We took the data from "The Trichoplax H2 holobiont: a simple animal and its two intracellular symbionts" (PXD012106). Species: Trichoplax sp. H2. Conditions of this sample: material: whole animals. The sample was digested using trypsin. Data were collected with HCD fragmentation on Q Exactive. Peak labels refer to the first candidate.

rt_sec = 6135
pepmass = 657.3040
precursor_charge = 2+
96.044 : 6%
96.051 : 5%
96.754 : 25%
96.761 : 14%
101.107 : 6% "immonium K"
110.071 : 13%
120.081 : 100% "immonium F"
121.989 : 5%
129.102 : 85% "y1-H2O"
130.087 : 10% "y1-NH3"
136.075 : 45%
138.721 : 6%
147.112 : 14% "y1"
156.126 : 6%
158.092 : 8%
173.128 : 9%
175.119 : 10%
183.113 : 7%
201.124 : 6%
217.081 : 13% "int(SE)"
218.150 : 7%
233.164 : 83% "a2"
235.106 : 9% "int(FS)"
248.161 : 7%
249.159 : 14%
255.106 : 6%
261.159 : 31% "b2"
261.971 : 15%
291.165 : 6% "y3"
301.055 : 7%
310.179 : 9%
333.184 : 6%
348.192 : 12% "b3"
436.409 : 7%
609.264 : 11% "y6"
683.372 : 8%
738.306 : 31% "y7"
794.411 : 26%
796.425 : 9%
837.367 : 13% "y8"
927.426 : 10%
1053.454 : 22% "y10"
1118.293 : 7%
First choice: LFSEVEGTC(cam)SGK, confident
Modified residues: carbamidomethylation on C9 | Elemental formula: C55H88N14O21S | Theoretical neutral mass: 1312.5969 Da | Backbone bonds with an ion: 7 of 11 | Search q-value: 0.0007 | Source protein: DNA-directed RNA polymerase II subunit RPB7 (TRIADDRAFT_50378, B3S0W7) | Location: 30-41 | Observed mass: 1312.593 Da | Order not fixed by the main ion series: L1-F2, G7-C9, S10-G11